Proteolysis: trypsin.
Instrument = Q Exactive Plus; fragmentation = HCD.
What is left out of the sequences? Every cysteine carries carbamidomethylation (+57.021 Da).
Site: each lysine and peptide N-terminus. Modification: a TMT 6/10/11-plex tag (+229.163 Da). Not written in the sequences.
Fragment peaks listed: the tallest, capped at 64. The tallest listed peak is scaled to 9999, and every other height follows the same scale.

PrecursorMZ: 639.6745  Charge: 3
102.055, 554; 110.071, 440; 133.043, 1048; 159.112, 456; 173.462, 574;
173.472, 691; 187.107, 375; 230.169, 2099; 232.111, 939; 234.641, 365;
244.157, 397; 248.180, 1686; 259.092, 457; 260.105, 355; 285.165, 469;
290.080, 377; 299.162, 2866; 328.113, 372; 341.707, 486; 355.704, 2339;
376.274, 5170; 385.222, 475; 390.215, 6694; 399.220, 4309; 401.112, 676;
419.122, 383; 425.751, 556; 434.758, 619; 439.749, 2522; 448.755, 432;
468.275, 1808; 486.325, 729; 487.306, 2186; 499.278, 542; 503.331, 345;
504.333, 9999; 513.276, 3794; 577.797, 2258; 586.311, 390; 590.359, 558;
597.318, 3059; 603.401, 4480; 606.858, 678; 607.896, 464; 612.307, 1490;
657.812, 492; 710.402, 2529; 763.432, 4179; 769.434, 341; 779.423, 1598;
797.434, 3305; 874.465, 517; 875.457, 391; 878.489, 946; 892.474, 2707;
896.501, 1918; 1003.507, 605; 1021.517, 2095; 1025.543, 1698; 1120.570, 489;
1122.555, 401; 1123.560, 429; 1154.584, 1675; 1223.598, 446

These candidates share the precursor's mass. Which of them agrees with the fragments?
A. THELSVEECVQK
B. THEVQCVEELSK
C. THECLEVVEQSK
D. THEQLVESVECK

Result: A, THELSVEECVQK.

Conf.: confident
Peak annotations:
mz,ion
102.055,imm(E)
110.071,imm(H)
133.043,imm(C(cam))
159.112,internal SV-28
187.107,internal SV
230.169,cleaved tag
232.111,internal CV-28
234.641,b2^2
244.157,y2-17^2
259.092,internal EE
260.105,internal CV
290.080,internal EC
299.162,b3^2
355.704,b4^2
376.274,y1
390.215,b5-18^2
399.220,b5^2
401.112,internal EEC-18
419.122,internal EEC
439.749,b6-18^2
448.755,b6^2
468.275,b2
486.325,y2-18
487.306,y2-17
504.333,y2
513.276,b7^2
577.797,b8^2
597.318,b3
603.401,y3
657.812,b9^2
710.402,b4
763.432,y4
769.434,a5
779.423,b5-18
797.434,b5
874.465,y5-18
878.489,b6-18
892.474,y5
896.501,b6
1003.507,y6-18
1021.517,y6
1025.543,b7
1154.584,b8